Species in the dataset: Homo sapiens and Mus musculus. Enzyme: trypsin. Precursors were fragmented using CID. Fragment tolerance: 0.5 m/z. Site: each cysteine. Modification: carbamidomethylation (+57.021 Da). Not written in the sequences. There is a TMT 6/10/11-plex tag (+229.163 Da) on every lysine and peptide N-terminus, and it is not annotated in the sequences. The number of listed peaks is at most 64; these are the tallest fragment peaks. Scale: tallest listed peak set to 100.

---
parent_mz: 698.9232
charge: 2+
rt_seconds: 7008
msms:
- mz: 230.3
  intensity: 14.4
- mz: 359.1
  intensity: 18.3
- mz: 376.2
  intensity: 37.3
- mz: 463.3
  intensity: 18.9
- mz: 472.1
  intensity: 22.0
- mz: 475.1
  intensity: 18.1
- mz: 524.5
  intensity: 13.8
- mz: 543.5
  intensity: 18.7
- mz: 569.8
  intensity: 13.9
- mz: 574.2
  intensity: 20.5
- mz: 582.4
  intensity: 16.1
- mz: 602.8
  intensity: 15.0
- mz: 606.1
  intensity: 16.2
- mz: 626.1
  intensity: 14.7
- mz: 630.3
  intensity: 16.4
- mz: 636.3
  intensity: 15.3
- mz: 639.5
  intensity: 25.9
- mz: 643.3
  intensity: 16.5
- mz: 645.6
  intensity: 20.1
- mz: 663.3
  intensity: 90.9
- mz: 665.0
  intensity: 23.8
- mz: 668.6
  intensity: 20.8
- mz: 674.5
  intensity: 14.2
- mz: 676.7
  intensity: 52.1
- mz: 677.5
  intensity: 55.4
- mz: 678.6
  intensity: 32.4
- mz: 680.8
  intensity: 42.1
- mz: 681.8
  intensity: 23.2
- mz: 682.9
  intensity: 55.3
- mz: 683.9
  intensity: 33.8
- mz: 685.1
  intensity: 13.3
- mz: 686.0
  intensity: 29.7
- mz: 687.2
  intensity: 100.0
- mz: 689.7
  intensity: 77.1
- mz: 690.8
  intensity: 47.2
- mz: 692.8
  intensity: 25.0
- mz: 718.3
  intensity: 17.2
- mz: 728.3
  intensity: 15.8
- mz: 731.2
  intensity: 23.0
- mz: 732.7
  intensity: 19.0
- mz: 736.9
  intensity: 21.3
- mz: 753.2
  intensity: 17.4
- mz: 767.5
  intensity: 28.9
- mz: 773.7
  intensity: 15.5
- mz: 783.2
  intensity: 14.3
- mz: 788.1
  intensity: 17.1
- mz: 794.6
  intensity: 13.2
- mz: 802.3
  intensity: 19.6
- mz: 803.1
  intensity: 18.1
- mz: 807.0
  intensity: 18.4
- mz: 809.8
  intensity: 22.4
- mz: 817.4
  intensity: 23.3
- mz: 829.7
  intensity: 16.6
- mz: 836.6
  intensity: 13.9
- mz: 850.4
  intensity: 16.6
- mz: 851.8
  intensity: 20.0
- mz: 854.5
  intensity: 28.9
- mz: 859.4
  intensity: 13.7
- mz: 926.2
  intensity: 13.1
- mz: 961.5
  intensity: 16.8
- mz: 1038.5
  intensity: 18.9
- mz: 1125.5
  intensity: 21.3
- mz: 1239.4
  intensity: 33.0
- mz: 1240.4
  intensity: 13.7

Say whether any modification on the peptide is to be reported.
Nope.

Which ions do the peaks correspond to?
mz,ion
767.5,y7
854.5,y8
463.3,y9^2+
1038.5,y10
359.1,b1
472.1,b2
543.5,b3
630.3,b4
1125.5,b9
689.7,precursor-H2O^2+

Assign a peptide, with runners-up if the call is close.
ELASPLALTPR
Confidence in the match: 0.90

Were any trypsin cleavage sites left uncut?
No site was missed.

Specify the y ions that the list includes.
y7, y8, y9 and y10.

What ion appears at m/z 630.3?
The m/z 630.3 peak is b4, meaning the first 4 residues (ELAS), charge 1+.

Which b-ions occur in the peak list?
b1, b2, b3, b4 and b9.